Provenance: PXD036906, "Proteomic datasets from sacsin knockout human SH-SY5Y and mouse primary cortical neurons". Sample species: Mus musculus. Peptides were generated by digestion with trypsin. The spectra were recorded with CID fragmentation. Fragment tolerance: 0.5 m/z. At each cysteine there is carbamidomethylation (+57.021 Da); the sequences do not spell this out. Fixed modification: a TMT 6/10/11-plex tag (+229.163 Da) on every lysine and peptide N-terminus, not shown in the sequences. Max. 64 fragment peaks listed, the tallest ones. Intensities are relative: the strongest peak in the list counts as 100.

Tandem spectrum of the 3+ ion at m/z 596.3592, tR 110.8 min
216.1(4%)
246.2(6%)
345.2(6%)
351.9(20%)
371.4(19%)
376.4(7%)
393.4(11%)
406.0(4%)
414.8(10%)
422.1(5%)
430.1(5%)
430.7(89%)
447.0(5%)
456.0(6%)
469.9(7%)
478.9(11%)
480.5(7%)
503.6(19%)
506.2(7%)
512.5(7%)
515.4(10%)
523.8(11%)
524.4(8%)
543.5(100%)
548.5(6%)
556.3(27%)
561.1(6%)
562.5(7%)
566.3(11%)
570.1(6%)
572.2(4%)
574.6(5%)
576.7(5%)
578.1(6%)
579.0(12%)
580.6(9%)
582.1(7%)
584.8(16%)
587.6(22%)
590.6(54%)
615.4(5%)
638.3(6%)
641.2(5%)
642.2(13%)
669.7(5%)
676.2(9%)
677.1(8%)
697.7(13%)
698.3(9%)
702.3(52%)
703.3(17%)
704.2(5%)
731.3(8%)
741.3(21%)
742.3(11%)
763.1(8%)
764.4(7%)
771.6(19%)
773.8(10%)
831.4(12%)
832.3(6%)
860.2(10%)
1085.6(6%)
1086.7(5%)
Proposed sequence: VISLVSQEPVLFAR, high
Modifications: only the fixed ones | Theoretical neutral mass: 1786.0556 Da | Error: +0.1 ppm | Backbone bonds with an ion: 8 of 13 | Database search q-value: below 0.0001 | Source protein: ABC-type oligopeptide transporter ABCB9 (Abcb9, Q9JJ59)
Ion assignments: 246.2 [y2], 351.9 [y6(2+)], 414.8 [b6(2+)], 478.9 [b7(2+)], 506.2 [y4], 523.8 [y9(2+)], 543.5 [b8(2+)], 590.6 [precursor-18(3+)], 641.2 [b10(2+)], 642.2 [b4], 697.7 [b11(2+)], 702.3 [y6], 703.3 [y6 iso1], 741.3 [b5], 742.3 [b5 iso1], 771.6 [b12(2+)], 831.4 [y7], 832.3 [y7 iso1], 1085.6 [b8], 1086.7 [b8 iso1]